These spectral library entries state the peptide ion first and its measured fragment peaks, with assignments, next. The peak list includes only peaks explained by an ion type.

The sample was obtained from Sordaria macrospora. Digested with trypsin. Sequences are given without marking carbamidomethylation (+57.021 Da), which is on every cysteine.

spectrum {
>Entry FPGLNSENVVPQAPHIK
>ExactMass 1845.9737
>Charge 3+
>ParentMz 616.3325
n                     m/z                   Relative intensity    Ion
---------------------------------------------------------------------------------------
1                     129.102               10                    y1-H2O
2                     147.112               22                    y1
3                     217.136               22                    a2
4                     226.119               40                    internal PQ
5                     235.118               73                    internal PH
6                     251.151               10                    internal HI
7                     260.197               14                    y2
8                     297.154               36                    internal PQA
9                     306.157               12                    internal APH
10                    348.203               24                    internal PHI
11                    382.207               41                    internal PGLN
12                    395.731               93                    y7++
13                    397.254               30                    y3
14                    494.307               196                   y4
15                    529.279               32                    b5
16                    531.269               63                    internal PQAPH
17                    565.346               75                    y5
18                    598.284               35                    internal PGLNSE
19                    644.351               101                   internal PQAPHI
20                    676.371               25                    y6-NH3
21                    693.399               39                    y6
22                    727.341               11                    b7-H2O
23                    745.349               70                    b7
24                    790.453               999                   y7
25                    831.398               11                    a8
26                    841.377               26                    b8-H2O
27                    842.369               72                    b8-NH3
28                    859.395               306                   b8
29                    889.516               36                    y8
30                    940.452               16                    b9-H2O
31                    941.434               107                   b9-NH3
32                    958.461               247                   b9
}
Certainty: 0.98

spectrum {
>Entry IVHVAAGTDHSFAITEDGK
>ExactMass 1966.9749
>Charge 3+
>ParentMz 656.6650
n                     m/z                   Relative intensity    Ion
---------------------------------------------------------------------------------------
1                     147.112               126                   y1
2                     185.164               419                   a2
3                     186.123               83                    y2-H2O
4                     204.134               733                   y2
5                     209.139               538                   internal VH-CO
6                     213.159               88                    b2
7                     237.134               731                   internal VH
8                     308.171               94                    internal HVA
9                     319.162               283                   y3
10                    332.206               133                   b3-H2O
11                    336.202               102                   internal VHV
12                    350.218               999                   b3
13                    448.201               158                   y4
14                    449.286               193                   b4
15                    520.321               85                    b5
16                    549.251               475                   y5
17                    552.767               151                   y10++
18                    585.947               527                   y17+++
19                    591.357               118                   b6
20                    618.969               60                    y18+++
21                    653.825               107                   b13++
22                    662.336               245                   y6
23                    680.298               68                    y13-H2O++
24                    689.313               149                   y13++
25                    724.834               180                   y14++
26                    733.372               358                   y7
27                    751.344               262                   y15-H2O++
28                    760.354               676                   y15++
29                    800.882               146                   y16-H2O++
30                    809.890               554                   y16++
31                    864.449               130                   b9
32                    878.412               177                   y17++
33                    880.434               482                   y8
34                    949.443               64                    y9-H2O
35                    967.465               650                   y9
36                    1070.514              73                    b11-H2O
37                    1086.510              76                    y10-H2O
38                    1104.520              149                   y10
39                    1219.543              61                    y11
40                    1519.675              129                   y15
}
Certainty: 0.99